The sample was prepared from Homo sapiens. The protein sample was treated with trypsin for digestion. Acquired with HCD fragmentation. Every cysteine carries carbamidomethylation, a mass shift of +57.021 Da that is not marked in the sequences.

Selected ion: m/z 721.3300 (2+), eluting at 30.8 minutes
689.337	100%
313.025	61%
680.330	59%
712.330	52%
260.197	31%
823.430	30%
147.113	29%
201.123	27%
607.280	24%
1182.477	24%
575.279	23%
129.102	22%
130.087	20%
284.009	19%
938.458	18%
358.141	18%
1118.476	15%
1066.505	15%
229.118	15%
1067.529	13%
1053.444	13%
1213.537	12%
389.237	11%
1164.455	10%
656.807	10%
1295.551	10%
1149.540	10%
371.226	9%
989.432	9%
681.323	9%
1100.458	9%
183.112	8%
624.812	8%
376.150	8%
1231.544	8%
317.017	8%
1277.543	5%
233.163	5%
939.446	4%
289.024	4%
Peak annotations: y1 = 147.11, y2 = 260.20, y3 = 389.24, y6 = 823.43, y7 = 938.46, y8 = 1066.51, y9 = 1213.54, y9^2 = 607.28, y10^2 = 656.81, b2 = 229.12, b3 = 376.15, b8 = 1053.44, b9 = 1182.48, b10 = 1295.55, y1-H2O = 129.10, y1-NH3 = 130.09, y3-H2O = 371.23, y9-CH4SO^2 = 575.28, y10-CH4SO^2 = 624.81, b3-H2O = 358.14, b8-CH4SO = 989.43, b9-CH4SO = 1118.48, b9-H2O = 1164.46, b10-H2O = 1277.54, a2 = 201.12, prec-CH4SO^2 = 689.34, prec-H2O^2 = 712.33
Top hit: EVM(+15.99)QDYRDELK (0.90)
Formula: C60H96N16O23S
Precursor mass error: -7.0 ppm
Protein match: Condensin-2 complex subunit D3 (NCAPD3, P42695)
Location: 1229-1239